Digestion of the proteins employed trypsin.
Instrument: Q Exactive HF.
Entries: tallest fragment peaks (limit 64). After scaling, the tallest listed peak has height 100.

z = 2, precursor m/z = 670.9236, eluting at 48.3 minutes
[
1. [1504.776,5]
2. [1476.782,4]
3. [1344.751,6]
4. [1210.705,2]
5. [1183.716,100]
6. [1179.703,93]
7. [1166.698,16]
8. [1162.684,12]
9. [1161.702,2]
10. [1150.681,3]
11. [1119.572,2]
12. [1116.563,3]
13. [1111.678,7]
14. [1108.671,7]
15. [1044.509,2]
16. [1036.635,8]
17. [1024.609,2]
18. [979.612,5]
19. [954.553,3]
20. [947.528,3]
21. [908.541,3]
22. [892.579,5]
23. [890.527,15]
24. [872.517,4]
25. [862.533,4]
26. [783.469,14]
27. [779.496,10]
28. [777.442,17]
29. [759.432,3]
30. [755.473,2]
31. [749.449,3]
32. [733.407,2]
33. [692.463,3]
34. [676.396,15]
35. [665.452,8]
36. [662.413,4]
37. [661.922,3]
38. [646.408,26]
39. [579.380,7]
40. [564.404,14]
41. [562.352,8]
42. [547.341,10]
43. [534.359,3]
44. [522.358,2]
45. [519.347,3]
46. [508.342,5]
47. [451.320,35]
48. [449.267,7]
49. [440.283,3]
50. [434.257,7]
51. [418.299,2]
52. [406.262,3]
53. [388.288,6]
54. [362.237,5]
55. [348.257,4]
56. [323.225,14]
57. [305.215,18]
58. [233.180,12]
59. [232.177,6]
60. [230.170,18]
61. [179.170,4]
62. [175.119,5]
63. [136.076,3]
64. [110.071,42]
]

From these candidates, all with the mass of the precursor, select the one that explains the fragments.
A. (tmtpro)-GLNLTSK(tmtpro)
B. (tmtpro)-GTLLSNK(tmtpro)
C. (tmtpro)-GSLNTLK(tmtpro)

Choose C, (tmtpro)-GSLNTLK(tmtpro).

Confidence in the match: almost certain
Marked peaks:
cleaved tag	305.215
b1	362.237
b2	449.267
y1	451.320
a3	534.359
b3	562.352
y2	564.404
prec-H2O++	661.922
prec-NH3++	662.413
y3	665.452
b4	676.396
a5	749.449
b5-H2O	759.432
b5	777.442
y4	779.496
a6	862.533
b6-H2O	872.517
b6	890.527
y5	892.579
y6	979.612